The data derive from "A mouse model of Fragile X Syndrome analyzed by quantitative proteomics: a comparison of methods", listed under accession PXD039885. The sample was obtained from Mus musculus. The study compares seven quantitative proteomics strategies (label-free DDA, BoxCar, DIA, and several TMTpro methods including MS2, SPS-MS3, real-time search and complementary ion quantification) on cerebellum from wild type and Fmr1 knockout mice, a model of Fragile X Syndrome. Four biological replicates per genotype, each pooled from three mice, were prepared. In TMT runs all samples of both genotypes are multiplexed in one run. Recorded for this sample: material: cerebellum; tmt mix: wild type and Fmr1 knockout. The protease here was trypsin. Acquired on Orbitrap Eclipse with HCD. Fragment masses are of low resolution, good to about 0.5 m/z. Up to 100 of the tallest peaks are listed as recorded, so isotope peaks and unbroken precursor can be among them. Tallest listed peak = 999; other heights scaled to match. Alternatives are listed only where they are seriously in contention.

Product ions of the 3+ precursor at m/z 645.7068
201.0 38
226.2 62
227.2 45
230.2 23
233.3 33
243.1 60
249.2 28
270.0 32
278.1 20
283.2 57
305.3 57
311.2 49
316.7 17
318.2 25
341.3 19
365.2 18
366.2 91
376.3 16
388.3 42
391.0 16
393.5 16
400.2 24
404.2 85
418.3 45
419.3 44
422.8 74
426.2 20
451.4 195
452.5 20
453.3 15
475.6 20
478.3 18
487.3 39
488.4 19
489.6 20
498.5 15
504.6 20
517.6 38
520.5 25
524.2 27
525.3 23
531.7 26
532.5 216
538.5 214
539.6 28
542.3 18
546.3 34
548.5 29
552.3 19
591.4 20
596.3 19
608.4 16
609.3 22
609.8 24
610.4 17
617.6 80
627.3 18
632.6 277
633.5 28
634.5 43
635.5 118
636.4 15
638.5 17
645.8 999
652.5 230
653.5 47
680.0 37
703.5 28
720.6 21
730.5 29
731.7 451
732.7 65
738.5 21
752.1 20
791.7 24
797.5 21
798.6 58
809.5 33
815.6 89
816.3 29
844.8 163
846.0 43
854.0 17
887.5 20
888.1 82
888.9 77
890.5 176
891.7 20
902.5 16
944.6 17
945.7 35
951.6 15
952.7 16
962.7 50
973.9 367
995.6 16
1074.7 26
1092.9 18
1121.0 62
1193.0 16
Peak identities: 451.4: y1 | 538.5: y2 | 652.5: y3 | 815.6: y4 | 962.7: y5 | 404.2: b1 | 517.6: b2 | 632.6: b3 | 731.7: b4 | 844.8: b5 | 422.8: b5^2 | 973.9: b6 | 487.3: b6^2 | 1121.0: b7 | 520.5: y2-18 | 634.5: y3-18 | 635.5: y3-17 | 798.6: y4-17 | 452.5: y1 iso1 | 539.6: y2 iso1 | 633.5: b3 iso1 | 636.4: y3-17 iso1 | 653.5: y3 iso1 | 732.7: b4 iso1
Peptide: [TMTpro]-VLDVLEFYNSK[TMTpro] (secure)
Mods: a TMTpro tag on the N-terminus and a TMTpro tag on K11 | Precursor error: -1.3 ppm | Explained intensity: 44% | Bond coverage: 10 of 10 | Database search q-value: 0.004 | Source protein: Serine/threonine-protein kinase PAK 1 (Pak1, O88643) | Residues: 124-134 | Species: Mus musculus | Cleavage: one end was not made by the enzyme | Order not fixed by the main ion series: none